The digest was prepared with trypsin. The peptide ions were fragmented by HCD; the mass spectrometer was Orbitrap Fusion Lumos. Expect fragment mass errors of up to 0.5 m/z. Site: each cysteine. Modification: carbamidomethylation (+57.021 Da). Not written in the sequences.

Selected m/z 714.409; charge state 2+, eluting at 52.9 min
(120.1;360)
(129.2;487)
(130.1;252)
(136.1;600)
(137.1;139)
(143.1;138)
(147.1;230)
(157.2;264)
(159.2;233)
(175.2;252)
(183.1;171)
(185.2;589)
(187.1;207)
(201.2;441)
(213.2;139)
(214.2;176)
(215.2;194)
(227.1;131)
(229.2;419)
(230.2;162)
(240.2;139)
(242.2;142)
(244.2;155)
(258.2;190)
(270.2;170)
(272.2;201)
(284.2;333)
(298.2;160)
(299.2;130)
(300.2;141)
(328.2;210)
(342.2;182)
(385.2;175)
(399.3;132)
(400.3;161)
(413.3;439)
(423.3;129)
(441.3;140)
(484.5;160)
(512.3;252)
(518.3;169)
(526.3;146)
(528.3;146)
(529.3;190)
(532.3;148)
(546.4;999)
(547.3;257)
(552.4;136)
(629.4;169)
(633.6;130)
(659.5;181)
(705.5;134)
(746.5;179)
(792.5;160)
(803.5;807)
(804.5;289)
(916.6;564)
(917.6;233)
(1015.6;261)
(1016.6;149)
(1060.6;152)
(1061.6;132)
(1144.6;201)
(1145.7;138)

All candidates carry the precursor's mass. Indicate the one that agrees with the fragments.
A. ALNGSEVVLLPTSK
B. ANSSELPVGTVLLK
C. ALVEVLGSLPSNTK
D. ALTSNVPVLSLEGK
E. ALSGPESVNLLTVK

Candidate C. For the b and y ions, the match counts are 3 for A, 2 for B, 12 for C, 3 for D and 3 for E.

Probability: 0.99
Fragment assignments:
mz,ion
147.1,y1 +K
546.4,y5
659.5,y6 +L
746.5,y7 +S
803.5,y8 +G
916.6,y9 +L
1015.6,y10 +V
1144.6,y11 +E
185.2,b2 +AL
284.2,b3 +V
413.3,b4 +E
512.3,b5 +V
129.2,y1-H2O
528.3,y5-H2O
529.3,y5-NH3
157.2,a2
385.2,a4
484.5,a5
705.5,p-H2O++
547.3,y5 isotope
804.5,y8 isotope
917.6,y9 isotope
1016.6,y10 isotope
1145.7,y11 isotope